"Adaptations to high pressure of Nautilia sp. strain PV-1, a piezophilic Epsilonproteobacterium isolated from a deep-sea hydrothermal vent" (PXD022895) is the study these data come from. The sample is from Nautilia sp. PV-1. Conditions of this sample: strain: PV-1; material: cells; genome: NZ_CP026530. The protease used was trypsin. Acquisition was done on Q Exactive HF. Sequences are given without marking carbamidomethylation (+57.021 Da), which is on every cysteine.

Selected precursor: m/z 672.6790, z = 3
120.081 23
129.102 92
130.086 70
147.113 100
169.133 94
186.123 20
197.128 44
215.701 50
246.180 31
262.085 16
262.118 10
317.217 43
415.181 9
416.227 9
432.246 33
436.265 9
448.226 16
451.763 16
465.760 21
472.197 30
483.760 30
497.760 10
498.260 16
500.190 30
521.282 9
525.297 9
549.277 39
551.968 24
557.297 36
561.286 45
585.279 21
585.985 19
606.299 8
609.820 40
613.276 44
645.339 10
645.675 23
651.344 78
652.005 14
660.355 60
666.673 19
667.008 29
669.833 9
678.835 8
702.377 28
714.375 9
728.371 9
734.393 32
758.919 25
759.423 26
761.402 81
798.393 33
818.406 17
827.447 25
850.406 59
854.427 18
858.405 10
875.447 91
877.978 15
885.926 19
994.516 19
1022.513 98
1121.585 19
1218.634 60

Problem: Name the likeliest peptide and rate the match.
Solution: GGM(+15.99)THLGKPVFNTVEDAVK
Confidence: 99%
Other candidates: nothing close

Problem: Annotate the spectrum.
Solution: 120.08 immonium F | 129.10 y1-H2O | 130.09 y1-NH3 | 147.11 y1 | 169.13 int(PV-CO) | 186.12 int(GK) | 197.13 int(PV) | 246.18 y2 | 262.09 b3 | 262.12 int(FN) | 317.22 y3 | 415.18 int(VEDA) | 432.25 y4 | 436.27 int(HLGK) | 448.23 b9^2+ | 472.20 a5 | 497.76 b10^2+ | 500.19 b5 | 549.28 b6-CH4SO | 561.29 y5 | 585.28 a6 | 606.30 b7-CH4SO | 609.82 y11^2+ | 613.28 b6 | 651.34 precursor-CH4SO^3+ | 660.36 y6 | 666.67 precursor-H2O^3+ | 667.01 precursor-NH3^3+ | 669.83 b13-H2O^2+ | 678.84 b13^2+ | 702.38 y13^2+ | 728.37 b14^2+ | 734.39 b8-CH4SO | 758.92 y14^2+ | 759.42 y14^2+ isotope | 761.40 y7 | 798.39 b8 | 827.45 y15^2+ | 850.41 b16^2+ | 875.45 y8 | 877.98 y16^2+ | 885.93 b17^2+ | 994.52 b10 | 1022.51 y9 | 1121.59 y10 | 1218.63 y11

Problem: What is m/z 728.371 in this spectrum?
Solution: The peak at m/z 728.371 is b14^2+: the first 14 residues (GGMTHLGKPVFNTV), charge 2+.